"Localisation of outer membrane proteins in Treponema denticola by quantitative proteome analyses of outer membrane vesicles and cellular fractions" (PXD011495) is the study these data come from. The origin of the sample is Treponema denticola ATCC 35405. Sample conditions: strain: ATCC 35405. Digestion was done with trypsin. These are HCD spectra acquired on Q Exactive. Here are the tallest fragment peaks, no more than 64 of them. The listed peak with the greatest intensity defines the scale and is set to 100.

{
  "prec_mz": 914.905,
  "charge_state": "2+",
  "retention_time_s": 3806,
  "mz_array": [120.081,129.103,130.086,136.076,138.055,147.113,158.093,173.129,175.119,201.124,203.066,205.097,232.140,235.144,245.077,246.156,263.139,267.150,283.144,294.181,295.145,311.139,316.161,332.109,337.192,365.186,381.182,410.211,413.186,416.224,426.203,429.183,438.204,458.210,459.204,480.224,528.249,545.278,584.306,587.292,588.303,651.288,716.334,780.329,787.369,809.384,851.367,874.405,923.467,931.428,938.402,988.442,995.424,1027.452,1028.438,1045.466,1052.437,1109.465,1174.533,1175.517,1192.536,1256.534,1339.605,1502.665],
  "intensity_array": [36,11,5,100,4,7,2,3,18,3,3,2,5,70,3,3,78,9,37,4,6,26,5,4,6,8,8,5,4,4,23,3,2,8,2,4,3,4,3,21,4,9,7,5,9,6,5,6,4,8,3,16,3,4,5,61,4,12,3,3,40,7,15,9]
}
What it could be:
* YVYFFGGGSAEGNGTM(+15.99)R - near certain
Formula: C81H113N21O26S | Monoisotopic mass: 1827.7886 Da | Cleavages seen: 12 of 16 | Protein's organism: Treponema denticola
Fragment annotation: Y immonium 136.08 | b2 263.14 | a2 235.14 | y12-CH4SO 1045.47 | y13-CH4SO 1192.54 | int(YF-CO) 283.14 | F immonium 120.08 | int(YF) 311.14 | b3 426.20 | y6-CH4SO 587.29 | y1 175.12 | y11-CH4SO 988.44 | y14-CH4SO 1339.61 | y12 1109.47 | int(FF-CO) 267.15 | y6 651.29 | y15-CH4SO 1502.67 | y8-CH4SO 787.37 | int(YFF) 458.21 | y10-CH4SO 931.43 | y13 1256.53 | y7-CH4SO 716.33 | int(FF) 295.15 | y9-CH4SO 874.41 | int(VYF) 410.21 | y8 851.37 | y7 780.33 | y4-CH4SO 416.22 | y11 1052.44 | y4 480.22 | y9 938.40 | y10 995.42 | int(FG) 205.10 | y1-NH3 158.09